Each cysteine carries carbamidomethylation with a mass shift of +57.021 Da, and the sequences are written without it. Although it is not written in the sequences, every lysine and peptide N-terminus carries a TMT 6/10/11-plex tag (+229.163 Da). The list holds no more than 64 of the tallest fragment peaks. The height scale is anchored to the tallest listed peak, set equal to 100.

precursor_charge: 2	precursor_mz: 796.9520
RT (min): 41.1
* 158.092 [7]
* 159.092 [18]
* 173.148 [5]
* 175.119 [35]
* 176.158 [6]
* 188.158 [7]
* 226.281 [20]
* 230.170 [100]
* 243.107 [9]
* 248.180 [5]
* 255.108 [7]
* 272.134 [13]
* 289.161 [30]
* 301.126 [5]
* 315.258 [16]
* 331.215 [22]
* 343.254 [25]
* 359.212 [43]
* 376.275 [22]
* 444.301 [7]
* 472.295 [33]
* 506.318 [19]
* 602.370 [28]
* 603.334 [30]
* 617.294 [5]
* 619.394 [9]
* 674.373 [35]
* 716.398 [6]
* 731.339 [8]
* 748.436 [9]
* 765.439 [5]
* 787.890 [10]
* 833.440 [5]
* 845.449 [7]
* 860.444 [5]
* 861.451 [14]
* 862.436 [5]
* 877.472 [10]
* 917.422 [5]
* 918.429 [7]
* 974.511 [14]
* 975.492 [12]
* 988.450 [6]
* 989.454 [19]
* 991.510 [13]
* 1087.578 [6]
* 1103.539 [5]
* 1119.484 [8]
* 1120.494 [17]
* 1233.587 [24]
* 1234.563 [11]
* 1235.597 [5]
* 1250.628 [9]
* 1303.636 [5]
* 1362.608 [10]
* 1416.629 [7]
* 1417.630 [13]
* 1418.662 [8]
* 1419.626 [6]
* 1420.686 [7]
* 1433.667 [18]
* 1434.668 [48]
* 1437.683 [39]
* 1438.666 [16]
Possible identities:
1. IYLEENPEK: very high, 99%
Elemental formula: C67[13C]8H119N13[15N]2O22
Intensity explained: 30%
Backbone bonds with an ion: 7 of 8
Protein: Rho guanine nucleotide exchange factor 12 (ARHGEF12, Q9NZN5)
Residues: 318-326
Precursor neutral mass: 1591.889 Da
Stretches of unproven order: P7-E8
Identified fragments: cleaved tag (230.170); a1+ (315.258); b1+ (343.254); y1+ (376.275); b2+ (506.318); y3+ (602.370); b3+ (619.394); y4+ (716.398); b4+ (748.436); y5+ (845.449); b5+ (877.472); y6+ (974.511); b6+ (991.510); y7+ (1087.578); y8+ (1250.628)

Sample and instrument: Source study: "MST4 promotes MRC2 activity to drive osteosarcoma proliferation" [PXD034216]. Taxon: Homo sapiens. Sample details: strain: SaOS-2; material: osteosarcoma cells; tmt mix: MST4 overexpression and empty vector control, three replicates each. The digesting enzyme was trypsin. The peptide ions were fragmented by HCD; the mass spectrometer was Orbitrap Fusion.